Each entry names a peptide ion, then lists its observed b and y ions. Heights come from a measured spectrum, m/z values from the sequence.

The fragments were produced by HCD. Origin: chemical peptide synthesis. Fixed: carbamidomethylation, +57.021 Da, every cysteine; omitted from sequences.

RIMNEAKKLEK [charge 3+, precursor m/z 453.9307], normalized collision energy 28
147.113 : 320 y1
258.142 : 70 b4(2+)
259.171 : 10 y4(2+)
270.192 : 90 b2
276.155 : 80 y2
322.663 : 40 b5(2+)
323.218 : 80 y5(2+)
358.737 : 509 y6(2+)
389.239 : 160 y3
401.233 : 170 b3
423.258 : 10 y7(2+)
480.280 : 20 y8(2+)
486.276 : 210 b8(2+)
515.276 : 400 b4
517.334 : 300 y4
542.818 : 300 b9(2+)
545.800 : 20 y9(2+)
602.342 : 40 y10(2+)
607.340 : 999 b10(2+)
644.318 : 839 b5
645.429 : 290 y5
715.356 : 310 b6
716.466 : 130 y6
843.451 : 180 b7
845.509 : 30 y7
971.545 : 20 b8
1090.593 : 10 y9

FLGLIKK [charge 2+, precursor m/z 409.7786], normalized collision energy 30
147.113 : 210 y1
261.160 : 190 b2
275.208 : 230 y2
318.181 : 110 b3
336.244 : 60 y6(2+)
388.292 : 100 y3
501.376 : 30 y4
558.397 : 999 y5
671.481 : 350 y6

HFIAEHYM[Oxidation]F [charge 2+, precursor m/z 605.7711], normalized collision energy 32
166.086 : 220 y1
285.135 : 999 b2
313.122 : 240 y2
368.182 : 749 b6(2+)
398.219 : 190 b3
449.714 : 450 b7(2+)
469.256 : 140 b4
476.185 : 80 y3
523.232 : 320 b8(2+)
598.298 : 669 b5
613.244 : 260 y4
735.357 : 440 b6
742.286 : 110 y5
813.324 : 190 y6
926.408 : 400 y7
1073.476 : 210 y8